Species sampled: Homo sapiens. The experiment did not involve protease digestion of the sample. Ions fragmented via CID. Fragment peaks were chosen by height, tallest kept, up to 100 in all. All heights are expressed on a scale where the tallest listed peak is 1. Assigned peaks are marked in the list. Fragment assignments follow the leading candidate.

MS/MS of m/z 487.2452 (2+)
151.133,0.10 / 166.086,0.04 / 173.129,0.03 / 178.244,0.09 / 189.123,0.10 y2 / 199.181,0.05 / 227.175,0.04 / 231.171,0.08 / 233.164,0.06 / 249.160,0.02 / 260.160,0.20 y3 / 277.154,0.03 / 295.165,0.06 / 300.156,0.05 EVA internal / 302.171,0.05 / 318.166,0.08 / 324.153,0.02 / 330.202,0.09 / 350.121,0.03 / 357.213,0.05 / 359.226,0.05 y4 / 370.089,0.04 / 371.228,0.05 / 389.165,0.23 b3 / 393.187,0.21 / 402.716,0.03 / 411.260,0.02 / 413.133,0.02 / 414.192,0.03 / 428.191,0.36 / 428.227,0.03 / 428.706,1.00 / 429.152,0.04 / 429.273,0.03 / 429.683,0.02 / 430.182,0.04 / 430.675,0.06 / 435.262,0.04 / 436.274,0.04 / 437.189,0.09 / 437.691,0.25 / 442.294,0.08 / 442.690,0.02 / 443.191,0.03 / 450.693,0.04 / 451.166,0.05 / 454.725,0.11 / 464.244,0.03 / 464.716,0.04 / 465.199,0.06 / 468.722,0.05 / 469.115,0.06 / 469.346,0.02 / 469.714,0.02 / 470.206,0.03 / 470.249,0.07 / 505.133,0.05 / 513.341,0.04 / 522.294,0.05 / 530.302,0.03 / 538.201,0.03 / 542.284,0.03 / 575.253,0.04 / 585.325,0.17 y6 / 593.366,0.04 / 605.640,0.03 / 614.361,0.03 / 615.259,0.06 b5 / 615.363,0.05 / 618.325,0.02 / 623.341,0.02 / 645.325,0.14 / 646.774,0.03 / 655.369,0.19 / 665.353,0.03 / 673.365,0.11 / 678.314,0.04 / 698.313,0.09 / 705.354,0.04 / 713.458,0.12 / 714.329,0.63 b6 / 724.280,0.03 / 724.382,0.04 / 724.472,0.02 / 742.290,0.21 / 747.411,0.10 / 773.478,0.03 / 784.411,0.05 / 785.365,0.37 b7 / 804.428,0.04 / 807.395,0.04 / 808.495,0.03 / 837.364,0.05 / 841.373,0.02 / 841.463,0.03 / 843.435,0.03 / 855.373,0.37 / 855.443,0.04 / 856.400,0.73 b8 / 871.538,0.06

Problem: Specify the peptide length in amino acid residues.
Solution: It contains 9 residues.

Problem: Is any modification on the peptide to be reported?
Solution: No modification to report.

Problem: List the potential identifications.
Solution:
- WMAPEVAAV [very strong, 99%]